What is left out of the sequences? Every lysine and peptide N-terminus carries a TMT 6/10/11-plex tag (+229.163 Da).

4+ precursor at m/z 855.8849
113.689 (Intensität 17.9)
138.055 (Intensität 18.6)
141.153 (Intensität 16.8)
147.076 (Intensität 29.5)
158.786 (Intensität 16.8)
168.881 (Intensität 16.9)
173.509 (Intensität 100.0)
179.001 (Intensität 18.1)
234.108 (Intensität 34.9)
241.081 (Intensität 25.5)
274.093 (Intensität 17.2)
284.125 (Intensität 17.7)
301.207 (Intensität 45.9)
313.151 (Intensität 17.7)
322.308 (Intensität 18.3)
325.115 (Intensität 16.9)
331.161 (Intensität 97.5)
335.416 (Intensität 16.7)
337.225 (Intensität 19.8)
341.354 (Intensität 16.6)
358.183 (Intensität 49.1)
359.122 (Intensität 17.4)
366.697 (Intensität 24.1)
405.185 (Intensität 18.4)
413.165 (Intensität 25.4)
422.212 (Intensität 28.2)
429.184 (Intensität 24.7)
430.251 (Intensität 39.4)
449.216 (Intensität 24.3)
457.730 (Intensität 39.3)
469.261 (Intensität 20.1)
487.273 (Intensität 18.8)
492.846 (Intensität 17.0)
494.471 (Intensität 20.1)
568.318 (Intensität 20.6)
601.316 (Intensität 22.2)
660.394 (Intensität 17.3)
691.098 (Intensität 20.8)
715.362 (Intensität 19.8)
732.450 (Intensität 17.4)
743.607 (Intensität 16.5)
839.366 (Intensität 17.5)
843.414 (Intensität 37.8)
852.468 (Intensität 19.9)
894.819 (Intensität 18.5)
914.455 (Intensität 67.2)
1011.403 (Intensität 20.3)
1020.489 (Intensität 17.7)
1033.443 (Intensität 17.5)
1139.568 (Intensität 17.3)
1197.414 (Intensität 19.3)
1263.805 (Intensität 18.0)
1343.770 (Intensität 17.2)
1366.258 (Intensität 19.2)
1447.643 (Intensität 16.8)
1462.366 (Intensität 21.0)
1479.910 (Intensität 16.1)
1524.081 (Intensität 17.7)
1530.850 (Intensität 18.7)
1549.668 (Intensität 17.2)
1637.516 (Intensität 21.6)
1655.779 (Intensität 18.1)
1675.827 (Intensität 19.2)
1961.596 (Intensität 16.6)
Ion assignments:
147.076 → y1
234.108 → y2
331.161 → y3
301.207 → b1
430.251 → b2
487.273 → b3
601.316 → b4
715.362 → b5
843.414 → b6
914.455 → b7
313.151 → y3-H2O
469.261 → b3-H2O
284.125 → int. PGE
413.165 → int. PGEE
Interpretation: AEGNNQAPGEEEEEEEEATNTHPPASLPSQ
Probability correct: 90%
Modified residues: only the fixed ones
Calculated mass: 3419.5076 Da
Mass error: +0.8 ppm
Bonds covered: 10 of 29
From protein: Chromogranin-A (CHGA, P10645)
Protein positions: 163-192
Peptide ends: one end was not made by the enzyme

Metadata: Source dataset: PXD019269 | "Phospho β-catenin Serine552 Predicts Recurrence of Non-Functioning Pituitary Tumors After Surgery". This one is from Homo sapiens. Conditions of this sample: material: pituitary tumour tissue; clinical group: non-functioning pituitary tumour; extract: TiO2 phosphopeptide enrichment; tmt channels: non-invasive/non-recurrent (126), invasive (127, 129), recurrent (130); fraction: bRPLC fraction 9. The peptides result from digestion with trypsin. Precursors were fragmented using HCD; instrument: LTQ Orbitrap.